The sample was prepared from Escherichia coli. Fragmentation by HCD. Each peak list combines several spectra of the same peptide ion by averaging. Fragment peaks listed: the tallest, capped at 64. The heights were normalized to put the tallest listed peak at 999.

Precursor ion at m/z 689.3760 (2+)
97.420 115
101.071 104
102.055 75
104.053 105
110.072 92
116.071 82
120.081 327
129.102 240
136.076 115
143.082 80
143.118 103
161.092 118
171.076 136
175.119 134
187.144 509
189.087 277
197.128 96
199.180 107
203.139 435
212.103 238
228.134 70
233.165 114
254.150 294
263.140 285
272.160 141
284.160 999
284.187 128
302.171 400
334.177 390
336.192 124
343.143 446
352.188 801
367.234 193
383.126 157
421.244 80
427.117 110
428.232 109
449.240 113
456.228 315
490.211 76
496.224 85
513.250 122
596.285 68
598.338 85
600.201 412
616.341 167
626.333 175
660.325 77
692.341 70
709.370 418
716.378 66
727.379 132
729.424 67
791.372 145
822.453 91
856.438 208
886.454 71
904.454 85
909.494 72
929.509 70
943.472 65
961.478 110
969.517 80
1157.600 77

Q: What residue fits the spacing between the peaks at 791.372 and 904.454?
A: gap=113.082; residue=leucine or isoleucine (L/I); residue mass=113.084

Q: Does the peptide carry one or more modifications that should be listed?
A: No, there is none to report.

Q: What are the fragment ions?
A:
- immonium M, 104.05
- immonium F, 120.08
- a2, 161.09
- b2-H2O, 171.08
- b2, 189.09
- y2, 203.14
- internal GLT-H2O, 254.15
- internal GLT, 272.16
- b3-H2O, 284.16
- b3, 302.17
- internal PNM, 343.14
- a4, 421.24
- b4, 449.24
- internal PNMI, 456.23
- internal FPNM, 490.21
- internal PNMIG, 513.25
- internal PNMIGL, 626.33
- b6, 660.33
- b7, 791.37
- b8-H2O, 886.45
- b8, 904.45
- y9, 929.51
- b9-H2O, 943.47
- b9, 961.48
- b11-H2O, 1157.60

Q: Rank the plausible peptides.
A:
- STIFPNMIGLTIA 99%

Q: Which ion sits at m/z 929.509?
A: For m/z 929.509, the assignment is y9: the last 9 residues (PNMIGLTIA), charge 1+.

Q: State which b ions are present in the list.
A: b2, b3, b4, b6, b7, b8 and b9.

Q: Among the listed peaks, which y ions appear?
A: y2 and y9.